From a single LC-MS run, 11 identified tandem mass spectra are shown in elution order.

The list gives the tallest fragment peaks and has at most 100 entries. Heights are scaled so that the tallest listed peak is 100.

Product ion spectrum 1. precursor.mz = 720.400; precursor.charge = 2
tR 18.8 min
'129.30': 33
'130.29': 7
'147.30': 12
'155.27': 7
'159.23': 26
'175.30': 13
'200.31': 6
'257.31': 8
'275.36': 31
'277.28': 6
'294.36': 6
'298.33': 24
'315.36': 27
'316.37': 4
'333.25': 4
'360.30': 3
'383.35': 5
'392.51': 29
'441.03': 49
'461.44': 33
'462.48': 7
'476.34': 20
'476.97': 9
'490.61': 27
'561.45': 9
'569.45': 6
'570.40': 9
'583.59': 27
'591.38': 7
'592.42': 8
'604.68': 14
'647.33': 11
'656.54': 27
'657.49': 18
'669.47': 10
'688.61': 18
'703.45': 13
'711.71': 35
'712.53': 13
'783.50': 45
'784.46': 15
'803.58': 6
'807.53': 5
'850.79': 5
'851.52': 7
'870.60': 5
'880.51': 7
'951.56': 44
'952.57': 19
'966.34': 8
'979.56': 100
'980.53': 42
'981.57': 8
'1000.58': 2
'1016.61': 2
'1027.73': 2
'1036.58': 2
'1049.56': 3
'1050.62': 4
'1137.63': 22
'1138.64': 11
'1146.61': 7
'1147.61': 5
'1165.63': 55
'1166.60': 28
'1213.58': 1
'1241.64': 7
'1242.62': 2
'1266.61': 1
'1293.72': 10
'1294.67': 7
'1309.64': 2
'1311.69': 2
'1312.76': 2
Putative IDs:
#1 HRFEVNPVWKK | firm, 99%
Species: Homo sapiens
Interpreted peaks:
147.30: y1
275.36: y2
461.44: y3
657.49: y5
870.60: y7
1146.61: y9
294.36: b2
570.40: b4
669.47: b5
783.50: b6
392.51: b6^2+
880.51: b7
441.03: b7^2+
979.56: b8
1165.63: b9
583.59: b9^2+
1293.72: b10
257.31: y2-18
277.28: b2-17
951.56: a8
1137.63: a9
129.30: y1-18 or y2-18^2+
711.71: p-18^2+
159.23: imm W
462.48: y3 M+1
784.46: b6 M+1
980.53: b8 M+1
1166.60: b9 M+1
1294.67: b10 M+1

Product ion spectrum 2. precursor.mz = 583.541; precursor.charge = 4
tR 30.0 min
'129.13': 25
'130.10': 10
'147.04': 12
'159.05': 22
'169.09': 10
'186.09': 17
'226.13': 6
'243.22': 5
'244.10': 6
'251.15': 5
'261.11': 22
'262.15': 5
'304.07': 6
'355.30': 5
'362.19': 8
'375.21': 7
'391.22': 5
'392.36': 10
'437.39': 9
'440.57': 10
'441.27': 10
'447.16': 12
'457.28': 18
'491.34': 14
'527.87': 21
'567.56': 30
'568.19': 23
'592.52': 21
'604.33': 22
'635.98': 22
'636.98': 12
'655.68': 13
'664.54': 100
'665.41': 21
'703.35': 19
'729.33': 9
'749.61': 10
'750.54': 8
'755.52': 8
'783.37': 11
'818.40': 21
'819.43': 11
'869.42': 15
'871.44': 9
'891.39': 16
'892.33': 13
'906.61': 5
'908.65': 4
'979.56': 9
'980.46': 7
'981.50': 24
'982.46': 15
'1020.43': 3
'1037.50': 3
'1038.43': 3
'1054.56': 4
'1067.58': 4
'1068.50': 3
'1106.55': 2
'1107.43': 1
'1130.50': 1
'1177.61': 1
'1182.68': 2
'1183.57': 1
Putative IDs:
#1 M(+15.99)GWKEGEGLGSEGQGIKNPVNK | firm, 98%
Species: Homo sapiens
Interpreted peaks:
147.04: y1
261.11: y2
457.28: y4
869.42: y8
1054.56: y10
527.87: y10^2+
1183.57: y11
592.52: y11^2+
635.98: y12^2+
664.54: y13^2+
749.61: y15^2+
391.22: b3
891.39: b8
129.13: y1-18
243.22: y2-18
244.10: y2-17
979.56: y9-18
1037.50: y10-17
1130.50: b11-18
159.05: imm W

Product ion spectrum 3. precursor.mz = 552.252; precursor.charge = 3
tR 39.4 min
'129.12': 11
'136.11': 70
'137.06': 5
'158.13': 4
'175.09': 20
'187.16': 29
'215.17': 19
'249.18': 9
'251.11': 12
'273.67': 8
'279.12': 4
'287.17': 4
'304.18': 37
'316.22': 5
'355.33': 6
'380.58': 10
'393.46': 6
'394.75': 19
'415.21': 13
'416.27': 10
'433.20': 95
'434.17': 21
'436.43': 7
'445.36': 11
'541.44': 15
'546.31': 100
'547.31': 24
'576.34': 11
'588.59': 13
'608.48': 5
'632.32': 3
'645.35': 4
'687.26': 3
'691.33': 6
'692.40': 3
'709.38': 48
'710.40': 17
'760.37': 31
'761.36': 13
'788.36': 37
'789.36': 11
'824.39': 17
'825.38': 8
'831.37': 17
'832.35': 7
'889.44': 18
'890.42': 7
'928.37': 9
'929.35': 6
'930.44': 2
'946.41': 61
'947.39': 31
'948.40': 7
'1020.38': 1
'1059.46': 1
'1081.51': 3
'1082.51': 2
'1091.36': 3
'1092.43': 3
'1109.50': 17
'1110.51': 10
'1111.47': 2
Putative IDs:
#1 EDEEEKADYVTAAGK | good, 90%
Species: Homo sapiens
Interpreted peaks:
546.31: y6
273.67: y6^2+
709.38: y7
355.33: y7^2+
824.39: y8
760.37: b6
380.58: b6^2+
831.37: b7
946.41: b8
1109.50: b9
129.12: y1-18
187.16: y2-17
928.37: b8-18
1091.36: b9-18
136.11: imm Y
547.31: y6 M+1
710.40: y7 M+1
761.36: b6 M+1
825.38: y8 M+1
832.35: b7 M+1
947.39: b8 M+1
1110.51: b9 M+1

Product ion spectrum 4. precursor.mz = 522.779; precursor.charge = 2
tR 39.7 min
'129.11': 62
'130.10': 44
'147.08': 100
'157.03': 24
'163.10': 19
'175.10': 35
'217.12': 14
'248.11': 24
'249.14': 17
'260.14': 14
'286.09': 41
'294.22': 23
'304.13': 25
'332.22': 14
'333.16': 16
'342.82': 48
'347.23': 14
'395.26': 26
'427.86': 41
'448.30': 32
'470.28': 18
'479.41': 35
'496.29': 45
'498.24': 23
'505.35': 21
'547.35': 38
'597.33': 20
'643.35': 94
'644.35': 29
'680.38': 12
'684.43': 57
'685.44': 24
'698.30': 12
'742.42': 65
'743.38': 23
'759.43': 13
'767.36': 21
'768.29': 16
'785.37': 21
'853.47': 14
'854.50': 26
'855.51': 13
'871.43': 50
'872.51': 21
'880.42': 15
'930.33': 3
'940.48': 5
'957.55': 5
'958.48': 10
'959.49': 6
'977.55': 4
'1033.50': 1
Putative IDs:
#1 SCGLHVTSIK | firm, 99%
Species: Homo sapiens
Interpreted peaks:
147.08: y1
260.14: y2
347.23: y3
448.30: y4
547.35: y5
684.43: y6
342.82: y6^2+
854.50: y8
427.86: y8^2+
957.55: y9
479.41: y9^2+
248.11: b3
498.24: b5
597.33: b6
698.30: b7
785.37: b8
129.11: y1-18
940.48: y9-17
680.38: b7-18
767.36: b8-18
880.42: b9-18
163.10: a2
333.16: a4
470.28: a5 or y9-18^2+
685.44: y6 M+1
855.51: y8 M+1

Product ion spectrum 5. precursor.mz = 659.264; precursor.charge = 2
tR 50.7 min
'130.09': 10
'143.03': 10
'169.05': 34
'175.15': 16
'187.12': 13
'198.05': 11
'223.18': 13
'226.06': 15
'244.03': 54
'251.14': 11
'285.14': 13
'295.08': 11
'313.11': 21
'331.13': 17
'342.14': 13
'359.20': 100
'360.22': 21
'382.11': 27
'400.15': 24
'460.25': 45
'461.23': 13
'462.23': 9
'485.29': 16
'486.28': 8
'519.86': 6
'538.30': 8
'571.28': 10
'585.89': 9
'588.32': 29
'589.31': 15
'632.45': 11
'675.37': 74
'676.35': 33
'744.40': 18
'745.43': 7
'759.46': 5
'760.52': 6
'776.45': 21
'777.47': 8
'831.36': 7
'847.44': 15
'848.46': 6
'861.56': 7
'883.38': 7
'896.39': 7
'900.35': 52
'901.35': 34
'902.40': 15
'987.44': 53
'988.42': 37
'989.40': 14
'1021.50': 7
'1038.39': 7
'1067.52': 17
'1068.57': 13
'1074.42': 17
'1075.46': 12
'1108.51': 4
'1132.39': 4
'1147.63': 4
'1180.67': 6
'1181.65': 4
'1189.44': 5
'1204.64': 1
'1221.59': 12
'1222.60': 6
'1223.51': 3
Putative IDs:
#1 ENSYRCEECGK | good, 85%
Species: Homo sapiens
Interpreted peaks:
987.44: y8
1074.42: y9
244.03: b2
331.13: b3
130.09: y1-17
187.12: y2-17
226.06: b2-18
313.11: b3-18
988.42: y8 M+1
1075.46: y9 M+1

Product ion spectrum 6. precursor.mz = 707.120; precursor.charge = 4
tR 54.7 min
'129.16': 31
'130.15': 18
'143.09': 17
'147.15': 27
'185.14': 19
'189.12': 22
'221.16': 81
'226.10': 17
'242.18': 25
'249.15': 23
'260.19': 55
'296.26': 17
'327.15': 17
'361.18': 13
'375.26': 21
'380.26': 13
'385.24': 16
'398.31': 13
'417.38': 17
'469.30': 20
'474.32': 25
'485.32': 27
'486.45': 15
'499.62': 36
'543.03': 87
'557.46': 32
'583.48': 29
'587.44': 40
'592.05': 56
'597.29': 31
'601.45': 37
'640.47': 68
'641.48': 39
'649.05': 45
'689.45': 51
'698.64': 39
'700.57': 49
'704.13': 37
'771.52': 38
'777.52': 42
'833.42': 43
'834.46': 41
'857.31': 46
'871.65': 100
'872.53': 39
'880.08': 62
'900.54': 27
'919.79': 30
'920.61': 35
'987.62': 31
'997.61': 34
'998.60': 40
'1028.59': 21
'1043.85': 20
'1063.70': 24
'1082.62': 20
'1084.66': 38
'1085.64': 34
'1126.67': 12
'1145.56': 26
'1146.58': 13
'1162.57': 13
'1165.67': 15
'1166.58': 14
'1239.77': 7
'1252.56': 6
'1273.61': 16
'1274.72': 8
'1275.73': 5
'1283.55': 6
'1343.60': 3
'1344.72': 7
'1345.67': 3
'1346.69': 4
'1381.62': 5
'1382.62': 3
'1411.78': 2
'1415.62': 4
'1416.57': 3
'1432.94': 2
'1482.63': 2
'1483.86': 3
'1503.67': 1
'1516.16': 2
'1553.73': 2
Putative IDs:
#1 STATEVAREEAKPGGDAAPSEALLVDIK | firm, 99%
Species: Homo sapiens
Interpreted peaks:
147.15: y1
375.26: y3
474.32: y4
587.44: y5
700.57: y6
771.52: y7
900.54: y8
987.62: y9
1084.66: y10
543.03: y10^2+
880.08: y26^3+
189.12: b2
361.18: b4
1145.56: b11
1273.61: b12
871.65: b18^2+
919.79: b19^2+
1063.70: b22^2+
129.16: y1-18
242.18: b3-18 or y2-18
260.19: y2 or b3
1146.58: b11 M+1
1274.72: b12 M+1

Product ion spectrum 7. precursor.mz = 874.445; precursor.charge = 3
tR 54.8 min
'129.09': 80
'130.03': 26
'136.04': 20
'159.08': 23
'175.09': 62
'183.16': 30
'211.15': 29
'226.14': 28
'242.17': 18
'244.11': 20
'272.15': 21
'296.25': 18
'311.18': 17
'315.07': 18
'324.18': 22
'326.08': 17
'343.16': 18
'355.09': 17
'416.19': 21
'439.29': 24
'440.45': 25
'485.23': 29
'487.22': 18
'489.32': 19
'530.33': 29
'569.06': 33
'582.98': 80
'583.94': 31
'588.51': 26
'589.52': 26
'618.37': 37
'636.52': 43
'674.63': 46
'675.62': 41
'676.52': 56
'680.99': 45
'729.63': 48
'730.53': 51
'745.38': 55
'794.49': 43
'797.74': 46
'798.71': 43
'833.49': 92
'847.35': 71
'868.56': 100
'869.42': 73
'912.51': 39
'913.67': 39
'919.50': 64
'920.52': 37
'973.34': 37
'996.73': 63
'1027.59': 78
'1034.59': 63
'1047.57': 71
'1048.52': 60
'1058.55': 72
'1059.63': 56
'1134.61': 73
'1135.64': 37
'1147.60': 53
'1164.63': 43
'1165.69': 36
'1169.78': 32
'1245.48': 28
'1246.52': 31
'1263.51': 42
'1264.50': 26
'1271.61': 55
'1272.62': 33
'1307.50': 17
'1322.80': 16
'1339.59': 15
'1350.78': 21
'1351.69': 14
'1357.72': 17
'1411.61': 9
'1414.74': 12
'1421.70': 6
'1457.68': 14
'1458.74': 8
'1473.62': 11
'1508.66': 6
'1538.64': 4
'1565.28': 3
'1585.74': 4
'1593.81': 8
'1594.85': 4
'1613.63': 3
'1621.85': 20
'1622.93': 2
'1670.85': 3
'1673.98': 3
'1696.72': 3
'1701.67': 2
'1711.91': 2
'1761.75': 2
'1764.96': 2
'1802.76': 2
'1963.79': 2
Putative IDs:
#1 VSRVEFLPVHWHSSLGGDATGVDR | good, 90%
Species: Homo sapiens
Interpreted peaks:
175.09: y1
618.37: y6
847.35: y9
1047.57: y11
1134.61: y12
1271.61: y13
636.52: y13^2+
1457.68: y14
729.63: y14^2+
797.74: y15^2+
343.16: b3
416.19: b7^2+
1027.59: b9
1164.63: b10
582.98: b10^2+
1350.78: b11
745.38: b21^3+
272.15: y2-18
530.33: y5-17
1147.60: b10-17
1322.80: a11
868.56: p-18^3+
159.08: imm W
1048.52: y11 M+1
1135.64: y12 M+1
1165.69: b10 M+1
1272.62: y13 M+1
1351.69: b11 M+1
1458.74: y14 M+1

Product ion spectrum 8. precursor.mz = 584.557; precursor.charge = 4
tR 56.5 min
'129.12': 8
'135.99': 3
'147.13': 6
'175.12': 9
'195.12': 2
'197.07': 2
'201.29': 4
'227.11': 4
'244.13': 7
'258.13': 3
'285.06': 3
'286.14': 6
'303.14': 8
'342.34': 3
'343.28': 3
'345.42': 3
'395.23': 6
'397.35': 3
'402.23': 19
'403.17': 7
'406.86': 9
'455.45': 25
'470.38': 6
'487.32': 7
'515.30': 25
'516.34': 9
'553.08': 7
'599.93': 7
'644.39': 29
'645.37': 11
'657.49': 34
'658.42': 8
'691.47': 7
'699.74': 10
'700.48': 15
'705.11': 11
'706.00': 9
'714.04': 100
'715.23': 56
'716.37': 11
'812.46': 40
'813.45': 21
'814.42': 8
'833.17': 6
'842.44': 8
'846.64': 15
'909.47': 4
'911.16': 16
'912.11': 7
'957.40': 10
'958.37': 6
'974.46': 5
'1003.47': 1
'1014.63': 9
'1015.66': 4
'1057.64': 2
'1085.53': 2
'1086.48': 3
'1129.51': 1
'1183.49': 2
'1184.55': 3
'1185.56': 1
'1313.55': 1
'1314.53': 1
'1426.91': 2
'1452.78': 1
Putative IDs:
#1 SRWGPEEDKVELPPAELVQR | firm, 99%
Species: Homo sapiens
Interpreted peaks:
175.12: y1
303.14: y2
402.23: y3
515.30: y4
258.13: y4^2+
644.39: y5
812.46: y7
406.86: y7^2+
909.47: y8
455.45: y8^2+
244.13: b2
487.32: b4
842.44: b7
957.40: b8
1085.53: b9
1184.55: b10
1313.55: b11
657.49: b11^2+
714.04: b12^2+
846.64: b15^2+
911.16: b16^2+
285.06: y2-18
286.14: y2-17
227.11: b2-17
705.11: b12-18^2+
403.17: y3 M+1
516.34: y4 M+1
645.37: y5 M+1
813.45: y7 M+1
958.37: b8 M+1
1185.56: b10 M+1
1314.53: b11 M+1

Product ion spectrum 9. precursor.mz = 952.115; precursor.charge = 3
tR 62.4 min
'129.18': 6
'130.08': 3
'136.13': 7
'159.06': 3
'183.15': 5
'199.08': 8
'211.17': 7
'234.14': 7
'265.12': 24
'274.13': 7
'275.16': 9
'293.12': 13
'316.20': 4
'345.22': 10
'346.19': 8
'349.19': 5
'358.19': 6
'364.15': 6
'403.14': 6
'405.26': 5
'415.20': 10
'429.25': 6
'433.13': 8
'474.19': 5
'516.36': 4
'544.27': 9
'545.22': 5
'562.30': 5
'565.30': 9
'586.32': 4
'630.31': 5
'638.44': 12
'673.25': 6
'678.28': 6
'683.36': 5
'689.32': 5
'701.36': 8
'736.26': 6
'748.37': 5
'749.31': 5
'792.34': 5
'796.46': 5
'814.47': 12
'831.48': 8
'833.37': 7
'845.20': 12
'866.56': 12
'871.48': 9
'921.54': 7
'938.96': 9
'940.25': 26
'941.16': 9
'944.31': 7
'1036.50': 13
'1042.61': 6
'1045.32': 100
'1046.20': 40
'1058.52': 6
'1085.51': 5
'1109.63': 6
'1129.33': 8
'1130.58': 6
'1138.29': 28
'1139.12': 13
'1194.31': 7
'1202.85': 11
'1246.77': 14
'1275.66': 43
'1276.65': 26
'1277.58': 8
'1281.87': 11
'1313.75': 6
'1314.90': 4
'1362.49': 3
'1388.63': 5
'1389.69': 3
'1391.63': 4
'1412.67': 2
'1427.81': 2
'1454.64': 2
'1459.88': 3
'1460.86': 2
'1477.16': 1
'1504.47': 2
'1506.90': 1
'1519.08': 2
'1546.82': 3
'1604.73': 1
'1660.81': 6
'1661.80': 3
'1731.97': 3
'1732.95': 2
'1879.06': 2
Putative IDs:
#1 EYASEGEPLFAGGSAIPKEENLSEDSK | firm, 99%
Species: Homo sapiens
Interpreted peaks:
234.14: y2
349.19: y3
565.30: y5
678.28: y6
792.34: y7
921.54: y8
1275.66: y11
638.44: y11^2+
1388.63: y12
1459.88: y13
1546.82: y14
1660.81: y16
1731.97: y17
866.56: y17^2+
1879.06: y18
940.25: y18^2+
1045.32: y20^2+
1109.63: y21^2+
1138.29: y22^2+
1202.85: y23^2+
1281.87: y25^2+
293.12: b2
364.15: b3
129.18: y1-18
275.16: b2-18
433.13: b4-18
748.37: b7-18
845.20: b8-18
689.32: b14-18^2+
265.12: a2
1036.50: y20-17^2+ or y20-18^2+
136.13: imm Y
1276.65: y11 M+1
1389.69: y12 M+1
1460.86: y13 M+1
1661.80: y16 M+1
1732.95: y17 M+1

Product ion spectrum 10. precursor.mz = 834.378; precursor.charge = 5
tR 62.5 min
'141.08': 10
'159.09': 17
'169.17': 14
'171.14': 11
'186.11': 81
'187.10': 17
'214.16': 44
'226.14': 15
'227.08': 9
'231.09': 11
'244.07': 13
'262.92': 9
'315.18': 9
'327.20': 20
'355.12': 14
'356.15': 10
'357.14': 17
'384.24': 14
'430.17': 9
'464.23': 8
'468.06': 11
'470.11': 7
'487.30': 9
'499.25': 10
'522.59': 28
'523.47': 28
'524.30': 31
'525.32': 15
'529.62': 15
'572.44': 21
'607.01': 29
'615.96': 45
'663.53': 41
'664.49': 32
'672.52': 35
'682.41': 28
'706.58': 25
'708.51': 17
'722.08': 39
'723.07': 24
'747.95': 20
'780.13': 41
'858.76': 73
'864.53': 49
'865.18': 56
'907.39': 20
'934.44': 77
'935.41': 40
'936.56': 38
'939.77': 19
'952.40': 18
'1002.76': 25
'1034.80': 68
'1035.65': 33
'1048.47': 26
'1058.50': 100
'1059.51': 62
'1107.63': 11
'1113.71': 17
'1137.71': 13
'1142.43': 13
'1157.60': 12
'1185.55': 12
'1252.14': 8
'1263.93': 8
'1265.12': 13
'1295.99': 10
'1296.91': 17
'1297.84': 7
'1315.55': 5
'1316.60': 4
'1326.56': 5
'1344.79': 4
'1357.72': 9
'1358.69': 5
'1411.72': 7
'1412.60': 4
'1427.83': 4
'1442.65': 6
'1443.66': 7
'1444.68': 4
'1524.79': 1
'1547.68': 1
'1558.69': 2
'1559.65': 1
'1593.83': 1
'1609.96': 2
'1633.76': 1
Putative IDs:
#1 NVLGWQDANSTEFDPTTSHPVVVDM(+15.99)PEHNPGQMGGTMR | good, 90%
Species: Homo sapiens
Interpreted peaks:
464.23: y4
934.44: y9
468.06: y9^2+
1048.47: y10
1185.55: y11
1411.72: y13
706.58: y13^2+
1558.69: y14
1034.80: y19^2+
1295.99: y24^2+
864.53: y24^3+
1157.60: y32^3+
214.16: b2
327.20: b3
384.24: b4
1315.55: b12
1137.71: y21-18^2+
1344.79: y25-18^2+
186.11: a2
780.13: y7 or y14^2+
159.09: imm W
935.41: y9 M+1
1316.60: b12 M+1
1412.60: y13 M+1

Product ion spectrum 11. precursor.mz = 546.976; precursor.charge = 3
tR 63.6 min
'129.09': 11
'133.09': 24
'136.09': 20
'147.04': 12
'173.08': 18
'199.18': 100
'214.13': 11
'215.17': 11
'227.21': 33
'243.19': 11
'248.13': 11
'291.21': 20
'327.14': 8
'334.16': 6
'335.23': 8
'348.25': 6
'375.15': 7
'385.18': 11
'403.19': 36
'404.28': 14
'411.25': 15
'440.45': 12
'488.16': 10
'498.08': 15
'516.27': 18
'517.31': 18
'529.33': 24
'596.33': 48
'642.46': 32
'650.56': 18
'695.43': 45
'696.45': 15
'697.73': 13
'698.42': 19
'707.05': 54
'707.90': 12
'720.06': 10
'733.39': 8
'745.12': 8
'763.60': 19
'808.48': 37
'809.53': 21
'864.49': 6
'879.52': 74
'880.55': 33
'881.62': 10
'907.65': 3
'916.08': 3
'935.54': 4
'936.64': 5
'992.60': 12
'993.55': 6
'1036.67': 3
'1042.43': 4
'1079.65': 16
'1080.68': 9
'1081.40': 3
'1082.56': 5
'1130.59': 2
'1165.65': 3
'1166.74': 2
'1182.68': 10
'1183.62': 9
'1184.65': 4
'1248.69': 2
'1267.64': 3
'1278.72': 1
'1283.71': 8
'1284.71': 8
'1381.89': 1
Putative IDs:
#1 LLETCSIALVGKYTK | firm, 99%
Species: Homo sapiens
Interpreted peaks:
147.04: y1
248.13: y2
411.25: y3
596.33: y5
695.43: y6
348.25: y6^2+
808.48: y7
879.52: y8
440.45: y8^2+
992.60: y9
1079.65: y10
1182.68: y11
1283.71: y12
642.46: y12^2+
707.05: y13^2+
763.60: y14^2+
227.21: b2
129.09: y1-18
1165.65: y11-17
1082.56: b11-18
199.18: a2
136.09: imm Y
809.53: y7 M+1
880.55: y8 M+1
993.55: y9 M+1
1080.68: y10 M+1
1166.74: y11-17 M+1
1183.62: y11 M+1
1284.71: y12 M+1

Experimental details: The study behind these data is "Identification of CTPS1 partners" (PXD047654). The analysed material came from Homo sapiens. The study asks which proteins associate with the CTP synthetase CTPS1. GFP-tagged CTPS1 or GFP alone was stably expressed in CTPS1-knockout HEK293T cells and pulled down with anti-GFP beads for interactor identification by LC-MS/MS, with four independent samples per bait. Sample details: strain: HEK293T; material: cells; extract: GFP-Trap immunoprecipitate, on-bead tryptic digest. Proteins were digested with trypsin. MS/MS on Orbitrap Fusion, fragmentation by HCD. MS2 resolution: low (0.5 m/z tolerance).